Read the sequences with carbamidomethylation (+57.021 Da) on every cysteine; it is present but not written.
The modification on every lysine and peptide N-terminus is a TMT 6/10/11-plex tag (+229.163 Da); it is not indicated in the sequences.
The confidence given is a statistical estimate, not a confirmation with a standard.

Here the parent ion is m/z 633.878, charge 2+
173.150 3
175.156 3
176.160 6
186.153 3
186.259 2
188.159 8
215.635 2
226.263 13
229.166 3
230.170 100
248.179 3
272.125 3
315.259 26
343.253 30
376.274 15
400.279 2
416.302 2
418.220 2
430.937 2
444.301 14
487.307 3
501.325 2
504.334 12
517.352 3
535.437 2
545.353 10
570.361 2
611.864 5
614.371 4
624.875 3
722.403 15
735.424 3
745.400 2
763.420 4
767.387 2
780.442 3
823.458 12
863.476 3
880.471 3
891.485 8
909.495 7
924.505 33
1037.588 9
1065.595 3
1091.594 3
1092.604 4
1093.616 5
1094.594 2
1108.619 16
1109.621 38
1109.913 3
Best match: ITTSMQK
Certainty: 0.98
Modified residues: only the fixed ones | Bonds covered: 5 of 6 | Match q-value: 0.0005 | Protein match: Cullin-2 (CUL2, Q13617) | Protein positions: 653-659 | Species: Homo sapiens | Order taken from the database: S4-M5
Annotated peaks: y1 376.27, y2 504.33, y4 722.40, y5 823.46, y6 924.51, b1 343.25, b2 444.30, b3 545.35, b5 763.42, b6 891.49, y2-NH3 487.31, b4-H2O 614.37, b5-H2O 745.40, a1 315.26, a2 416.30, a3 517.35, a5 735.42, precursor-H2O++ 624.88, tag ion 230.17

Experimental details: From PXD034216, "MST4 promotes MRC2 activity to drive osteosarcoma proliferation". The sample is from Homo sapiens. The sample: strain: SaOS-2; material: osteosarcoma cells; tmt mix: MST4 overexpression and empty vector control, three replicates each. Proteins were digested with trypsin. Fragmentation was carried out by HCD, with Orbitrap Fusion as the instrument.